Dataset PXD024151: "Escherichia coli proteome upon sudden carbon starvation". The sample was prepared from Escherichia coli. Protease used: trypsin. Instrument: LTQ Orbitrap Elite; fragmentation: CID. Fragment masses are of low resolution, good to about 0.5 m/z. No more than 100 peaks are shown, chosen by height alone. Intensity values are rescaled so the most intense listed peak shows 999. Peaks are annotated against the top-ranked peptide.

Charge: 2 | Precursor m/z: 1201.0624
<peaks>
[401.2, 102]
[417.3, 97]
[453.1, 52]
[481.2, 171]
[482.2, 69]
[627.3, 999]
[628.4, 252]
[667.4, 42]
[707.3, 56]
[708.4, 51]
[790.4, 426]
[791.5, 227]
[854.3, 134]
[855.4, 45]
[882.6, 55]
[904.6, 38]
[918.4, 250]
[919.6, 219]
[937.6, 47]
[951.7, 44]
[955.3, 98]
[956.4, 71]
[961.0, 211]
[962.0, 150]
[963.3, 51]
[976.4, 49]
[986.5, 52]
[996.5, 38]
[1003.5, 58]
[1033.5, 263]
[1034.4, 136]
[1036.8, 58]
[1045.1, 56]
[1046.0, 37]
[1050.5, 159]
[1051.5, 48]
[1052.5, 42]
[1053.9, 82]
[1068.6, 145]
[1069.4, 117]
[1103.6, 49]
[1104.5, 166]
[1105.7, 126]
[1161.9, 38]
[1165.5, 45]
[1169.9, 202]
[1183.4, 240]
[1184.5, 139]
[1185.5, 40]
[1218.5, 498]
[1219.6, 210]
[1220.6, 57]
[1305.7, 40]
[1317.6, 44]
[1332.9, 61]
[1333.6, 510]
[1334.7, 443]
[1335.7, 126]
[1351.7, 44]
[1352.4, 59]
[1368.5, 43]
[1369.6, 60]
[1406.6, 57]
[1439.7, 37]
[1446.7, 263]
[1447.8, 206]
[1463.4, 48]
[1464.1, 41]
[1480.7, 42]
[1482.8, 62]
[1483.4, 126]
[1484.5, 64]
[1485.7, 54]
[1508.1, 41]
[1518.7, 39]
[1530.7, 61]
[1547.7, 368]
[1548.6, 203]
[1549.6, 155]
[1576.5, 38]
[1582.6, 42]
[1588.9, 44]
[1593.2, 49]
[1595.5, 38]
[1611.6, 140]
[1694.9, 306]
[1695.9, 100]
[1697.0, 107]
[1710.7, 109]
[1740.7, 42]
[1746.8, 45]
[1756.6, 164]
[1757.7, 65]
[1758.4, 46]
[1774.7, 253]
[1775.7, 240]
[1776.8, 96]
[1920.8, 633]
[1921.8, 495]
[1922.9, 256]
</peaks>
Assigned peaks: 401.2 -> y3, 627.3 -> y5, 790.4 -> y6, 918.4 -> y7, 1033.5 -> y8, 1104.5 -> y9, 1218.5 -> y10, 1333.6 -> y11, 667.4 -> y11^2, 1446.7 -> y12, 1547.7 -> y13, 1694.9 -> y14, 1920.8 -> y16, 961.0 -> y16^2, 1053.9 -> y18^2, 481.2 -> b4, 707.3 -> b6, 854.3 -> b7, 955.3 -> b8, 1068.6 -> b9, 1183.4 -> b10, 1368.5 -> b12, 1483.4 -> b13, 1611.6 -> b14, 1774.7 -> b15, 1530.7 -> y13-NH3, 1050.5 -> b9-H2O, 1165.5 -> b10-H2O, 453.1 -> a4, 482.2 -> b4 M+1, 628.4 -> y5 M+1, 791.5 -> y6 M+1, 855.4 -> b7 M+1, 956.4 -> b8 M+1, 1034.4 -> y8 M+1, 1051.5 -> b9-H2O M+1, 1105.7 -> y9 M+1, 1184.5 -> b10 M+1, 1219.6 -> y10 M+1, 1334.7 -> y11 M+1, 1447.8 -> y12 M+1, 1484.5 -> b13 M+1, 1548.6 -> y13 M+1, 1695.9 -> y14 M+1, 1775.7 -> b15 M+1, 1921.8 -> y16 M+1
ID: FM(+15.99)GEPEFTIDNADQYPEILR
Reliability: 0.99
Formula: C107H157N25O36S | Mass error: +6.6 ppm | Matched intensity: 72% | Backbone bonds with an ion: 13 of 19 | Protein: Glycine--tRNA ligase beta subunit (glyS, P67031) | Residues: 191-210 | Observed mass: 2400.110 Da | Order taken from the database: F1-M2, G3-E4, P5-E6, P16-E17, I18-R20